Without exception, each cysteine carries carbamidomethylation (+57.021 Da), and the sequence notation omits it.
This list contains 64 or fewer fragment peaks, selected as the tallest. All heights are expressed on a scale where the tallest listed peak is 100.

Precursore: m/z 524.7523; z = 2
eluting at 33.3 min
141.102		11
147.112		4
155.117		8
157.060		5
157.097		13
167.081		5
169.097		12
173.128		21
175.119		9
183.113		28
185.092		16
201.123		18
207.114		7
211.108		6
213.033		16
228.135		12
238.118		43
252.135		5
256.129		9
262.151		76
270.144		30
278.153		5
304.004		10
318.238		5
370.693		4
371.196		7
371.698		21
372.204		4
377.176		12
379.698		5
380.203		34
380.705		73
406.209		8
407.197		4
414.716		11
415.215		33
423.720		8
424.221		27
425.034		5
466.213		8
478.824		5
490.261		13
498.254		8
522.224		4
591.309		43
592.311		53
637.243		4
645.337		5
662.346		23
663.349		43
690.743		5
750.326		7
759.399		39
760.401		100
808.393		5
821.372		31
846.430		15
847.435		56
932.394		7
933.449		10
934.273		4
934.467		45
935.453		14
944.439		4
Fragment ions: 147.11 y1, 211.11 b2-NH3, 228.14 b2, 278.15 y2, 407.20 y3, 466.21 y8-H2O²⁺, 522.22 y4, 637.24 y5, 750.33 y6, 821.37 y7, 932.39 y8-NH3
First choice: VQALDDEMK
Confidence: 0.90
Modifications: none; Precursor error: -0.6 ppm; Share of listed intensity explained: 8%; Source protein: Sodium/potassium-transporting ATPase subunit alpha-1b isoform X1 (atp1a1b, A0AC58GEZ4); Organism: Danio rerio; Residues the ladder does not order: V1-Q2

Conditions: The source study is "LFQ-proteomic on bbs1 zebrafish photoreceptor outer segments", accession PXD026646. The sample is from Danio rerio. The sample: material: photoreceptor outer segments (retina); genotype: bbs1 knockout; time: adult, 5 months; extract: sucrose gradient enriched outer segments. The protein sample was treated with trypsin for digestion. Note that the data were acquired on Q Exactive HF with HCD fragmentation.